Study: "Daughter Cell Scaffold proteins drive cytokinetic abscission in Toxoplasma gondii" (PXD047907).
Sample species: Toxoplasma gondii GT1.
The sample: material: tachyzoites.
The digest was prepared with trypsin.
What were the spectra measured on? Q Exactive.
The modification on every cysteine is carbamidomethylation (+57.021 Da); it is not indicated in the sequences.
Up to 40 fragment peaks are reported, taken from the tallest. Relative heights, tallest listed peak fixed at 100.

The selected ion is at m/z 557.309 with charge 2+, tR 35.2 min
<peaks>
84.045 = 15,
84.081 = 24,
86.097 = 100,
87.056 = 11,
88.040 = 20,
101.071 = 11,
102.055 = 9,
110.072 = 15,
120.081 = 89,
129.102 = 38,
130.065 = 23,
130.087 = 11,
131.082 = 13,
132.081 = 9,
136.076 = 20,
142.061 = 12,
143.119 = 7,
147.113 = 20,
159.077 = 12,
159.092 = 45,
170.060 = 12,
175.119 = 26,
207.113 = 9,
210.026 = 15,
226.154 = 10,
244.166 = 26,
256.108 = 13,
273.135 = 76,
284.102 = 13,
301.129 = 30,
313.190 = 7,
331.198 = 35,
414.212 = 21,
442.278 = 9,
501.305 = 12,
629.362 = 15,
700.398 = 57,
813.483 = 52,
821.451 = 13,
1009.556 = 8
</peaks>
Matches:
1. NWLAQAVSPK (high, 99%)
Modifications: none
Molecular formula: C51H80N14O14
Theoretical neutral mass: 1112.5978 Da
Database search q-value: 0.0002
Neutral mass: 1112.603 Da
Order not fixed by the main ion series: N1-W2, A6-V7
Ions assigned: {"immonium L/I": 86.097, "a2": 273.135, "y7": 700.398, "y8": 813.483, "immonium W": 159.092, "y1-18": 129.102, "y3": 331.198, "b2": 301.129, "y2": 244.166, "immonium K-17": 84.081, "b3": 414.212, "y1": 147.113, "y6": 629.362, "immonium Q-17": 84.045, "b2-17": 284.102, "y5": 501.305, "a1": 87.056, "immonium Q": 101.071, "y1-17": 130.087, "y2-18": 226.154, "y3-18": 313.190}